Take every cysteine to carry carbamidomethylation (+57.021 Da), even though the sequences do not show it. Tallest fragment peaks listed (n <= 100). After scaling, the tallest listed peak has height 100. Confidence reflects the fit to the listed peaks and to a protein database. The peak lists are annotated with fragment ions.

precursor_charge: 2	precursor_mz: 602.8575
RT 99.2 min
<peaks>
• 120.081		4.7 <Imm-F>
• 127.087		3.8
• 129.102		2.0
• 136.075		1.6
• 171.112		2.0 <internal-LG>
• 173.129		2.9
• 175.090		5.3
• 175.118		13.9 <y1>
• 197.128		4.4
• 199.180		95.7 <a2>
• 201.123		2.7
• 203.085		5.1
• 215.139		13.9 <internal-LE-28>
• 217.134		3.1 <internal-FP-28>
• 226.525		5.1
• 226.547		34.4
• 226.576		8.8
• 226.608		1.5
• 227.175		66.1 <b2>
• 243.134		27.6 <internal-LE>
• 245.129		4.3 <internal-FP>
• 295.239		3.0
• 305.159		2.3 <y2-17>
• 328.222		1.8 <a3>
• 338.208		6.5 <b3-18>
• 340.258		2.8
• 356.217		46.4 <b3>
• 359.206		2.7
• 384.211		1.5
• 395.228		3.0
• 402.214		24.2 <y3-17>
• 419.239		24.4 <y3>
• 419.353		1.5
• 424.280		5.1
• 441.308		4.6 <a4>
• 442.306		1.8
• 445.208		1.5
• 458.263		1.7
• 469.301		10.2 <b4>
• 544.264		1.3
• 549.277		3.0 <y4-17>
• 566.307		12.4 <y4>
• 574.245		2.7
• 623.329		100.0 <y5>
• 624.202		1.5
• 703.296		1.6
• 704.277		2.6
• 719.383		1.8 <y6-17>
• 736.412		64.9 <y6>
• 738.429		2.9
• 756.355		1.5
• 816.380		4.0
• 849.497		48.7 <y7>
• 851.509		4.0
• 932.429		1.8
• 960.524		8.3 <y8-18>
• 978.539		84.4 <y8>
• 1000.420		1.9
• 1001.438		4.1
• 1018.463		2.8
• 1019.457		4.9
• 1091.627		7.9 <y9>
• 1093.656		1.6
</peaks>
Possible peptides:
1. LLELLGFPFR, probability 99%
Elemental formula: C60H93N13O13 | Error: -0.9 ppm | Explained intensity: 83% | Bond coverage: 8 of 9 | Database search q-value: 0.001 | Organism: Fervidobacterium pennivorans | Measured neutral mass: 1203.700 Da

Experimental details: Sampled organism(s): Fervidobacterium pennivorans DSM 9078. Sample details: strain: DSM 9078; genome: CP003260. The peptides result from digestion with trypsin. Measured on Orbitrap Exploris 480.